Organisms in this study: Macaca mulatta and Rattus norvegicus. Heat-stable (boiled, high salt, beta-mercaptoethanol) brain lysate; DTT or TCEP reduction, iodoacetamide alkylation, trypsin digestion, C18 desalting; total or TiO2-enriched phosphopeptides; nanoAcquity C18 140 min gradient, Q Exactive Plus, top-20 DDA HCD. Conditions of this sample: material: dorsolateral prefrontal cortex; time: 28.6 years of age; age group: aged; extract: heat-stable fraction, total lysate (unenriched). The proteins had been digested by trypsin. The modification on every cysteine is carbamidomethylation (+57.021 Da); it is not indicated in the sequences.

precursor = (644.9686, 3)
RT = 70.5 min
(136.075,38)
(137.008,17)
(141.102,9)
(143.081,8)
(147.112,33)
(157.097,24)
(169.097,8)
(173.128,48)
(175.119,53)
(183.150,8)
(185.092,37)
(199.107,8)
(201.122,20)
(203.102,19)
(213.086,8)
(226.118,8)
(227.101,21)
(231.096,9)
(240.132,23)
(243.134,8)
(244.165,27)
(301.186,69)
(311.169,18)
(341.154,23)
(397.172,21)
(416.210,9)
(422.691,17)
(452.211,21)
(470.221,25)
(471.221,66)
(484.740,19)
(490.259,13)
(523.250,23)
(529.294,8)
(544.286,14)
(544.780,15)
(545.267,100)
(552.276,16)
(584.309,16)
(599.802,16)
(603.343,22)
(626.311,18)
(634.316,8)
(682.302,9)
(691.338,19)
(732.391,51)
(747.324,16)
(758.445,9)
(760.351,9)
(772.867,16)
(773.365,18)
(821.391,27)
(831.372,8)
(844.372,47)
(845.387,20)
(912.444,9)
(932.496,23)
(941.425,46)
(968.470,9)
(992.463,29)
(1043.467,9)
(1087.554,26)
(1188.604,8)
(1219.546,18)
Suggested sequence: APAAPDPASVDPPSDPSADR - high, 99%
PTMs: none
Molecular formula: C81H125N23O32
Theoretical neutral mass: 1931.8861 Da
Explained intensity: 39%
Bond coverage: 10 of 19
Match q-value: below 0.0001
Protein match: APC membrane recruitment protein 2 (FAM123A, H9FFK7)
Position in protein: 36-55
Precursor neutral mass: 1931.884 Da
Residues whose order the peaks leave open: A1-P2, P5-D6, P7-A8, S9-D11, S14-D15, P16-D19
Labelled peaks: a2 141.10, b2 169.10, y1 175.12, b3 240.13, b4 311.17, internal DPPS 397.17, y8++ 422.69, internal PAAPD 452.21, internal PASVD 470.22, y9++ 471.22, b6 523.25, y5 545.27, b8 691.34, y7 747.32, b9-H2O 760.35, y8 844.37, y9 941.43, b11 992.46